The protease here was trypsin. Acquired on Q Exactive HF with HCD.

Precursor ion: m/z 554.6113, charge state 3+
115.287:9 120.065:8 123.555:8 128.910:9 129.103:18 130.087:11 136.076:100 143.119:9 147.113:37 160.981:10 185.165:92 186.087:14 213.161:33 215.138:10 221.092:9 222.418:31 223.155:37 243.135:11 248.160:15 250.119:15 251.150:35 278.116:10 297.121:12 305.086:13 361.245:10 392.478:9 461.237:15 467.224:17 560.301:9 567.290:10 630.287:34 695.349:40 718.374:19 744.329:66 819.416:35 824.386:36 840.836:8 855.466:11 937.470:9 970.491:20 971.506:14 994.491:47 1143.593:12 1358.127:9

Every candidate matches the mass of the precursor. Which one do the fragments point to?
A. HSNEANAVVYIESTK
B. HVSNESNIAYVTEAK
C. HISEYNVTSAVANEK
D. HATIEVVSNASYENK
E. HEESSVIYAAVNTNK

C
Series b and y, matched ions: 2 for A, 1 for B, 9 for C, 1 for D and 1 for E.

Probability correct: 0.99
Assigned peaks: 129.103: y1-18, 130.087: y1-17, 136.076: imm Y, 147.113: y1, 186.087: int(AN), 223.155: a2, 250.119: int(YN-28), 251.150: b2, 278.116: int(YN), 461.237: y4, 467.224: b4, 560.301: y5, 630.287: b5, 718.374: y7, 744.329: b6, 819.416: y8